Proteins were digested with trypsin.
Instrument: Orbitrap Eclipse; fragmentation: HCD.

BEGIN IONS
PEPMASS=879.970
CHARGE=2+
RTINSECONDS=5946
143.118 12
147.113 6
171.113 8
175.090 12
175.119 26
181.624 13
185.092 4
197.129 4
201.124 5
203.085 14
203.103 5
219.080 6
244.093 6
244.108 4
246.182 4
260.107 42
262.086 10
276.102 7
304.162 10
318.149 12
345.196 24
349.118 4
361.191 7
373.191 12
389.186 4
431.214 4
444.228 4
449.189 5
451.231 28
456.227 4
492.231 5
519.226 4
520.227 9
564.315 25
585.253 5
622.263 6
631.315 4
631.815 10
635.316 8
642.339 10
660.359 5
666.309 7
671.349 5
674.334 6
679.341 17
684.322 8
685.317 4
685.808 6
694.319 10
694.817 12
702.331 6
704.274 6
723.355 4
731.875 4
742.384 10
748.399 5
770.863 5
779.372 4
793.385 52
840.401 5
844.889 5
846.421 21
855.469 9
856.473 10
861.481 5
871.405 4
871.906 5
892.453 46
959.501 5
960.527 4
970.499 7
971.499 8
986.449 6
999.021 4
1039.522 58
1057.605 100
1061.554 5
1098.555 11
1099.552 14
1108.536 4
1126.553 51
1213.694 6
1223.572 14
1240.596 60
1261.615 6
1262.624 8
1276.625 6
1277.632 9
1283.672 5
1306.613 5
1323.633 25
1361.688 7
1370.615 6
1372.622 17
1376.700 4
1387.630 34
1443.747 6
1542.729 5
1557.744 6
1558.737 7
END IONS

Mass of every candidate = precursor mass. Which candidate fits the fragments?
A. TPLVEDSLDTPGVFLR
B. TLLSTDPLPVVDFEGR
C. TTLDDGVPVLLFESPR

Result: C, TTLDDGVPVLLFESPR.

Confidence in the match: 99%
Ions assigned: y1+ 175.119 | b2-H2O+ 185.092 | b2+ 203.103 | b4+ 431.214 | b6-H2O+ 585.253 | y5+ 635.316 | a7+ 674.334 | b7-H2O+ 684.322 | b7+ 702.331 | y6+ 748.399 | y7+ 861.481 | y9+ 1057.605 | y11+ 1213.694 | y13+ 1443.747